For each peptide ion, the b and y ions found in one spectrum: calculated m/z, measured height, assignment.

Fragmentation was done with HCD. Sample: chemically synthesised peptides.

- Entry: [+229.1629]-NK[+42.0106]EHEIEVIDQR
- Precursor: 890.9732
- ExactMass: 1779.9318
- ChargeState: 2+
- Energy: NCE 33
peak_mz      rel_int      annotation
======================================
1606.827     30           b11+
1478.769     210          b10+
1437.733     30           y11+
1363.742     30           b9+
1267.628     30           y10+
1250.658     60           b8+
1151.589     70           b7+
1138.585     90           y9+
1022.547     70           b6+
1001.526     40           y8+
909.463      120          b5+
872.484      100          y7+
803.917      30           b11++
780.420      60           b4+
759.400      40           y6+
739.888      30           b10++
643.361      160          b3+
630.357      70           y5+
625.833      90           b8++
576.298      140          b7++
531.289      20           y4+
514.319      80           b2+
511.777      40           b6++
418.204      40           y3+
344.213      60           b1+
303.178      999          y2+
175.119      90           y1+
END

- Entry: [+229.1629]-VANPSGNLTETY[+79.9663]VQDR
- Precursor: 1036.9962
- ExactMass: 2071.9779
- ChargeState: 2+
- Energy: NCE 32
peak_mz      rel_int      annotation
======================================
1744.754     30           y15+
1559.674     110          y13+
1375.589     40           y11+
1212.642     50           b10+
1091.441     70           y8+
1083.600     50           b9+
990.393      20           y7+
982.552      80           b8+
869.468      140          b7+
861.350      120          y6+
780.341      30           y13++
760.303      30           y5+
755.425      50           b6+
698.403      110          b5+
611.371      40           b4+
517.273      60           y4+
514.319      999          b3+
418.204      110          y3+
400.276      529          b2+
329.239      689          b1+
290.146      100          y2+
175.119      679          y1+
END

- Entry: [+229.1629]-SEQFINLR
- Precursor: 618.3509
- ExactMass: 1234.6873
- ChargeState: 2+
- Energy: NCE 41
peak_mz      rel_int      annotation
======================================
948.499      170          b6+
919.500      80           y7+
834.456      190          b5+
790.457      180          y6+
721.372      749          b4+
662.398      90           y5+
574.303      999          b3+
515.330      70           y4+
446.245      320          b2+
402.246      90           y3+
317.202      150          b1+
288.203      110          y2+
175.119      629          y1+
END

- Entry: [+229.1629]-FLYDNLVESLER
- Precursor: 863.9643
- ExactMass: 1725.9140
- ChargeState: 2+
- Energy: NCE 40
peak_mz      rel_int      annotation
======================================
1350.690     200          y11+
1310.683     30           b9+
1237.606     230          y10+
1223.651     80           b8+
1094.608     110          b7+
1074.543     180          y9+
995.540      450          b6+
959.516      849          y8+
882.456      999          b5+
845.473      100          y7+
768.413      769          b4+
732.389      120          y6+
653.386      240          b3+
633.320      110          y5+
619.307      70           y10++
504.278      619          y4+
490.323      529          b2+
417.246      100          y3+
377.239      999          b1+
304.162      100          y2+
175.119      959          y1+
END